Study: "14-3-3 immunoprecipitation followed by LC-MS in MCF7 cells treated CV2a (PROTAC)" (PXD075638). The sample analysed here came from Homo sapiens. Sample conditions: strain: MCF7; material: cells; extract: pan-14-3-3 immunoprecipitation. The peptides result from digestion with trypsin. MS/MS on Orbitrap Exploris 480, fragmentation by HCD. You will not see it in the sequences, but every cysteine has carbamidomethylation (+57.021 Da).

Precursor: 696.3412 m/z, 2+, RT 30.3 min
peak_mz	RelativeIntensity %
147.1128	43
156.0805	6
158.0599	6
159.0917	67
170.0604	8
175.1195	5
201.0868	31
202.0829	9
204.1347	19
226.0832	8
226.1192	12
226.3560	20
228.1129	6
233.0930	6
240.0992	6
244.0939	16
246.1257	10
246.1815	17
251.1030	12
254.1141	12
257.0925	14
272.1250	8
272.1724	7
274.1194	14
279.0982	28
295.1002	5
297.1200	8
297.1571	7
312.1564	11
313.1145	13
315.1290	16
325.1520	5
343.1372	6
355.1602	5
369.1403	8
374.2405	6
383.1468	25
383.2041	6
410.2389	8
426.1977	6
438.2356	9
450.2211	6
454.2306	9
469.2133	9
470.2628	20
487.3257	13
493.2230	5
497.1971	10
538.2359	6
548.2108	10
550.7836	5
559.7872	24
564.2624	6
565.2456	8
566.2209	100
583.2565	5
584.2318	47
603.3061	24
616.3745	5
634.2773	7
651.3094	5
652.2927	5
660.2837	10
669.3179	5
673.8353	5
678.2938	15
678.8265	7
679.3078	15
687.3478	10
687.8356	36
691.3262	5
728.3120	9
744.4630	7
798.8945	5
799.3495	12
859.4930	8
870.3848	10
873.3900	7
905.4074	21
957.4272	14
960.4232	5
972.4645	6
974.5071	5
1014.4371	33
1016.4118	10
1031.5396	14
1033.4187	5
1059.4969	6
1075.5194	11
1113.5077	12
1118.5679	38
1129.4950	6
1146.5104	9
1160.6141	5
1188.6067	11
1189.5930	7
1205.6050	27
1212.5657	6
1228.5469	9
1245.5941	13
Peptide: WSSGDDKEQLVK
Est. probability: 0.99
Formula: C60H94N16O22
Error: -3.6 ppm
Bonds covered: 11 of 11
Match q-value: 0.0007
Protein: Kunitz-type protease inhibitor 2 (SPINT2, O43291)
Residues: 236-247
Taxon: Homo sapiens
Neutral mass: 1390.668 Da
Cleavage: one end was not made by the enzyme
Interpreted peaks: 147.1128 y1+, 159.0917 imm. W, 246.1257 a2+, 246.1815 y2+, 274.1194 b2+, 343.1372 b3-H2O+, 470.2628 int(EQLV), 487.3257 y4+, 550.7836 y10-H2O++, 559.7872 y10++, 565.2456 b10-NH3++, 603.3061 y11++, 616.3745 y5+, 687.3478 parent-H2O++, 687.8356 parent-NH3++, 744.4630 y6+, 859.4930 y7+, 974.5071 y8+, 1016.4118 b9-NH3+, 1031.5396 y9+, 1033.4187 b9+, 1118.5679 y10+, 1129.4950 b10-NH3+, 1146.5104 b10+, 1205.6050 y11+, 1228.5469 b11-NH3+, 1245.5941 b11+